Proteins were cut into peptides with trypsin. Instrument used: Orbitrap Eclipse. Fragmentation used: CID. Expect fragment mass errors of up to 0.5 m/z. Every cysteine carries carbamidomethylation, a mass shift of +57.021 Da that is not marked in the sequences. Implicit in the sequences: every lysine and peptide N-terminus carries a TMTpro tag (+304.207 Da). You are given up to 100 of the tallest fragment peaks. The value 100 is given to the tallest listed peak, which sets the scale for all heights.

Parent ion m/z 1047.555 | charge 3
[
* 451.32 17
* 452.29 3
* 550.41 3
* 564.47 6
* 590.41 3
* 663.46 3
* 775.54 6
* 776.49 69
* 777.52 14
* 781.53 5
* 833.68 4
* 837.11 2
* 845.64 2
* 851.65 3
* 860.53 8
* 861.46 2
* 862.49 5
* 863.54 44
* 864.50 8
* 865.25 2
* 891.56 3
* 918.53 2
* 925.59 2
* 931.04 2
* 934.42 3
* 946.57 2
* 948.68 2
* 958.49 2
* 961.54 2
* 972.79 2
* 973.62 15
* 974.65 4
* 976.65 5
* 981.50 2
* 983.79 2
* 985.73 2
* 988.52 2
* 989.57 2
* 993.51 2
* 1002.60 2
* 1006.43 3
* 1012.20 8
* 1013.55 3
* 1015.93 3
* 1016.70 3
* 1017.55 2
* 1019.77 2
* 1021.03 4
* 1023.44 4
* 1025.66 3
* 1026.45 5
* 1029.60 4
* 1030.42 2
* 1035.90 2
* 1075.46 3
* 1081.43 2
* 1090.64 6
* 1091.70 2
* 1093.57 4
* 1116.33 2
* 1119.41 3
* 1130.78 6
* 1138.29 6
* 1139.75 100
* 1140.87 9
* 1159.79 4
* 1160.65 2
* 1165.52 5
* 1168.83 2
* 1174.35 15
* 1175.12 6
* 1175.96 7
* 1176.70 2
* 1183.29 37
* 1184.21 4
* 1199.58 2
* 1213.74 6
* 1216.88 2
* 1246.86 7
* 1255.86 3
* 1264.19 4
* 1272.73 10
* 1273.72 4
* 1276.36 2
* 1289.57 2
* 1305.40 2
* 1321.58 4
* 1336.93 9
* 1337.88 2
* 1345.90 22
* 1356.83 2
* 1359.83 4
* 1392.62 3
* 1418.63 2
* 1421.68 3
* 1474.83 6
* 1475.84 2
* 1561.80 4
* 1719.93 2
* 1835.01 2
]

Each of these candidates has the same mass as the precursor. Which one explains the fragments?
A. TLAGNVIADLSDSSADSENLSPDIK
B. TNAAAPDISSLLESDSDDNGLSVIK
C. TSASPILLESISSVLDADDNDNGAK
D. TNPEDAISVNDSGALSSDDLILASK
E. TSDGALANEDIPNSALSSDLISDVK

Selected: A, TLAGNVIADLSDSSADSENLSPDIK.

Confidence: 99%
Assignments:
451.32 y1
564.47 y2
776.49 y4
863.54 y5
976.65 y6
1090.64 y7
1421.68 y10
891.56 y14^2
590.41 b3
860.53 b6
973.62 b7
1159.79 b9
1272.73 b10
1359.83 b11
1719.93 b15
1835.01 b16
961.54 b17^2
1139.75 b20^2
1183.29 b21^2
1345.90 b24^2
1174.35 b21-H2O^2
1336.93 b24-H2O^2
1016.70 a8
452.29 y1 iso1
777.52 y4 iso1
861.46 b6 iso1
864.50 y5 iso1
974.65 b7 iso1
1091.70 y7 iso1
1160.65 b9 iso1
1273.72 b10 iso1